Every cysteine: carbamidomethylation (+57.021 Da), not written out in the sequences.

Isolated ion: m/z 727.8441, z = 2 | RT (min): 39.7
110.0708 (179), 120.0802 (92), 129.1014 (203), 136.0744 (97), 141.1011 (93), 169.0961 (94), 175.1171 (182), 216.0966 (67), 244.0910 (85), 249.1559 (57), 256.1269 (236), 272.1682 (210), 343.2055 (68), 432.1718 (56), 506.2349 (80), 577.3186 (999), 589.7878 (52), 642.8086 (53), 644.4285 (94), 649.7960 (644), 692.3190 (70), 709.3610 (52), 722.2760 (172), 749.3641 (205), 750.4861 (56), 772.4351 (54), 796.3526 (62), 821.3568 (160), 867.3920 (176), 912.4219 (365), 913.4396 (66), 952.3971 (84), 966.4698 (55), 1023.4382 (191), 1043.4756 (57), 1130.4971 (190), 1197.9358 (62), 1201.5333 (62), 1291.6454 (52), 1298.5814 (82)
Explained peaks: 175.12 (y1 +R), 272.17 (y2 +P), 343.21 (y3 +A), 577.32 (y5 +PH), 749.36 (y7 +GD), 912.42 (y8 +Y), 1043.48 (y9 +M), 1130.50 (y10 +S), 1201.53 (y11 +A), 1298.58 (y12 +P), 649.80 (y12++), 129.10 (a2), 141.10 (internal PA-CO), 169.10 (internal PA), 256.13 (internal PAS), 110.07 (immonium H), 136.07 (immonium Y)
Plausible peptides:
1. GVPASMYGDPHAPR [almost certain]
Modified residues: none | Mass error: -2.5 ppm | Protein match: Homeobox protein Meis2 (MEIS2, O14770) | Protein positions: 18-31 | Species: Homo sapiens | Neutral mass: 1453.674 Da

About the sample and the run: organism=Homo sapiens. Peptides were fragmented with HCD.